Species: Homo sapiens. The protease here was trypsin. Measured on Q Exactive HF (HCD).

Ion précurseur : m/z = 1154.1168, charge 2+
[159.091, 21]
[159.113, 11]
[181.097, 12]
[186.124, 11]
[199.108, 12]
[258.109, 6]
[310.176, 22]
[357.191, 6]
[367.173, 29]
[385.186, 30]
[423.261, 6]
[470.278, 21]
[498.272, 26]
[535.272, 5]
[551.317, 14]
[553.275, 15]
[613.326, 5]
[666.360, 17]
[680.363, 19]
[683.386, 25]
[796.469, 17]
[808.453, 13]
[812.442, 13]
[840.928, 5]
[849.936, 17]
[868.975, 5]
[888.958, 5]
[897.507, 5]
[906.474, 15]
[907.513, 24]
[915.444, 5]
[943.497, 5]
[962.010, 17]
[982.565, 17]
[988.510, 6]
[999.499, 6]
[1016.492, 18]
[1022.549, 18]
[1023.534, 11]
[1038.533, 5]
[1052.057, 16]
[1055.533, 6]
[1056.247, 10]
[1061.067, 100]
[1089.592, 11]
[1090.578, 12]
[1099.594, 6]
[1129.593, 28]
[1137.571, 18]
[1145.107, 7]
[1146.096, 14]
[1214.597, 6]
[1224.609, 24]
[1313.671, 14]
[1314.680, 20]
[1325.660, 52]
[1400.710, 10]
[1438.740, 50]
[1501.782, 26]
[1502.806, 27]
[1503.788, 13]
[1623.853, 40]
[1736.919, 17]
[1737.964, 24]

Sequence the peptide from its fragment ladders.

The 2+ precursor at m/z 1154.1168 corresponds to a neutral mass of 2306.219 Da.

y series, C-terminal end first, starting from the mass of water plus a proton (19.018):
y2 310.176: +291.158 = a gap (could be K + Y, in either order)
y3 423.261: +113.085 = L/I
y4 551.317: +128.056 = Q
y5 680.363: +129.046 = E
y6 808.453: +128.090 = K
y7 907.513: +99.060 = V
y8 1022.549: +115.036 = D
y9 1137.571: +115.022 = D
y10 1224.609: +87.038 = S
y11 1325.660: +101.051 = T
y12 1438.740: +113.080 = L/I
y13 1623.853: +185.113 = K(+57.02)
y14 1736.919: +113.066 = L/I
The gap from the last y ion to the whole peptide (MH+) is 570.31, which corresponds to residues left unassigned

b ladder, starting at 1.007 for a proton, read from the N-terminus:
b(n) 982.565: +981.558 = residues left unassigned
b(n) 1400.710: +418.145 = residues left unassigned

Reading, N- to C-terminus: {570.31}LK(+57.02)LTSDDVKEQL{291.158} (unresolved stretches are given as masses). I and L are not distinguished.

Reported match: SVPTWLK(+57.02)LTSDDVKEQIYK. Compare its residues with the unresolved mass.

- SVPTW: calculated 570.280, observed 570.31
- YK: calculated 291.158, observed 291.158
Peptide mass: 2306.216 Da (calculated).

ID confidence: highly likely
Fragment ions:
* 310.176 = y2
* 423.261 = y3
* 551.317 = y4
* 680.363 = y5
* 808.453 = y6
* 907.513 = y7
* 1022.549 = y8
* 1137.571 = y9
* 1224.609 = y10
* 1325.660 = y11
* 1438.740 = y12
* 1623.853 = y13
* 812.442 = y13^2+
* 1736.919 = y14
* 868.975 = y14^2+
* 962.010 = y15^2+
* 1061.067 = y17^2+
* 982.565 = b8
* 1400.710 = b12
* 1052.057 = y17-H2O^2+
* 553.275 = b5-H2O
* 666.360 = b6-H2O
* 159.113 = a2
* 1145.107 = parent-H2O^2+
* 181.097 = PT-H2O internal
* 199.108 = PT internal
* 258.109 = EQ internal
* 367.173 = PTW-H2O internal
* 385.186 = PTW internal
* 498.272 = PTWL internal
* 683.386 = PTWLK(+57.02) internal
* 796.469 = PTWLK(+57.02)L internal
* 159.091 = immonium W